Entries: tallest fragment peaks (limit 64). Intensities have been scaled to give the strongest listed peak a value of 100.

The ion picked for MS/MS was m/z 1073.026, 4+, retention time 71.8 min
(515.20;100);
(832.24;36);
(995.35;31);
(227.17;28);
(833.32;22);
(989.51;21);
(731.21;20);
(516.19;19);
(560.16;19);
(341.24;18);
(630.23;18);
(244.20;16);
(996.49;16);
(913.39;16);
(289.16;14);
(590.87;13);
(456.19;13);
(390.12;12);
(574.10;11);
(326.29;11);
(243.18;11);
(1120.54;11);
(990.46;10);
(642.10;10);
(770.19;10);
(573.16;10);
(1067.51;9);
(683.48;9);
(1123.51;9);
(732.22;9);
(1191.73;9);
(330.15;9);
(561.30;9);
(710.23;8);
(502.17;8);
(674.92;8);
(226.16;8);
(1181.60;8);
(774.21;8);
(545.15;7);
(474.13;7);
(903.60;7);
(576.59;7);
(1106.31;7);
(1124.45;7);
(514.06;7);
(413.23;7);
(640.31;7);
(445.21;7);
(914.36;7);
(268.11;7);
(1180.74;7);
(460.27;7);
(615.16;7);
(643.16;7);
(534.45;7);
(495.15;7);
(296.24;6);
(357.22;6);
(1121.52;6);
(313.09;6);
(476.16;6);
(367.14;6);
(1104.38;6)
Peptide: LLVSC[Carbamidomethyl]PDQPGIVSAVSAFLFEHGANIIESNQYTTDPEGGR
Estimated confidence: 90%
Other possibilities: none in contention
Calculated mass: 4288.0747 Da; Explained intensity: 50%; Bond coverage: 14 of 39; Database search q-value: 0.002; Source protein: Formyltetrahydrofolate deformylase (purU, O34990); Protein positions: 22-61; Protein's organism: Bacillus subtilis; Observed mass: 4288.075 Da; Residues whose order the peaks leave open: P6-Q8, P9-G10, V12-N30, P36-E37, G38-R40
Fragment ions: 289.16 y3; 515.20 y5; 630.23 y6; 731.21 y7; 832.24 y8; 995.35 y9; 1123.51 y10; 227.17 b2; 326.29 b3; 413.23 b4; 573.16 b5; 913.39 b8; 1067.51 b10; 590.87 b11^2+; 516.19 y5 13C; 732.22 y7 13C; 833.32 y8 13C; 914.36 b8 13C; 996.49 y9 13C; 1124.45 y10 13C

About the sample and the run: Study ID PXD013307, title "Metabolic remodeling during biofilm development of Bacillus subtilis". Sample: Bacillus subtilis subsp. subtilis NCIB 3610 = ATCC 6051 = DSM 10. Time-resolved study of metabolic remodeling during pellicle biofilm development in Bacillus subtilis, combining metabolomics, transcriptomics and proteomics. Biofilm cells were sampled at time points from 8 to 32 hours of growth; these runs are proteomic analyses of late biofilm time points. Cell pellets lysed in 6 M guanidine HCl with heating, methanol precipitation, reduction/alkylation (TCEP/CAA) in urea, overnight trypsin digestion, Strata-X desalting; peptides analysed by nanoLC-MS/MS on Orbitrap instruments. Sample details: strain: NCIB 3610; material: pellicle biofilm cells; time: 28 h. Proteins were subjected to digestion with trypsin. Fragmentation mode: HCD. The fragment scans are low resolution (about ±0.5 m/z).